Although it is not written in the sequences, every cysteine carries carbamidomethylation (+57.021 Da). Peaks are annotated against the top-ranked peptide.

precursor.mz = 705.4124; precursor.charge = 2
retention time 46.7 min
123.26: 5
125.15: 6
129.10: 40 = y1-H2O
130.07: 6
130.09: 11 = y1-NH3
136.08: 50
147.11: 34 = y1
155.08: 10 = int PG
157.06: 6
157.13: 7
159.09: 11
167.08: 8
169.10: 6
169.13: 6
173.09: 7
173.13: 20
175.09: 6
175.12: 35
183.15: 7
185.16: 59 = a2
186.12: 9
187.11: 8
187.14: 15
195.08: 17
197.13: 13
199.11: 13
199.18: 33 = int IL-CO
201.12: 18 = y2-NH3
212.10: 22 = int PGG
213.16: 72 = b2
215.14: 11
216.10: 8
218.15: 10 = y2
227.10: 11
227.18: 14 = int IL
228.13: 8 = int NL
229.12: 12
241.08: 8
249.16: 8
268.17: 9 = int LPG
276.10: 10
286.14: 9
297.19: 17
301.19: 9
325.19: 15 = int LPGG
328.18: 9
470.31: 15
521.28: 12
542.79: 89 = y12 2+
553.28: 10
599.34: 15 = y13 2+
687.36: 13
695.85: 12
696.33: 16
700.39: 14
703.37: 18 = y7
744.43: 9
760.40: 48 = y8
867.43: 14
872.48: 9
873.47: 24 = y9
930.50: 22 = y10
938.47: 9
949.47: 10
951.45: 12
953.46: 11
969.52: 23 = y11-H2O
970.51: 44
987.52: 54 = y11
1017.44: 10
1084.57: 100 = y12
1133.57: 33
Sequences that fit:
* VILPGGLGGSNNLAK (99%)
Chemical formula: C62H108N18O19
Calculated mass: 1408.8038 Da
Precursor mass error: +4.6 ppm
Share of listed intensity explained: 54%
Peptide ends: one end was not made by the enzyme

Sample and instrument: Cleaved with trypsin. Data were collected on Orbitrap Fusion Lumos.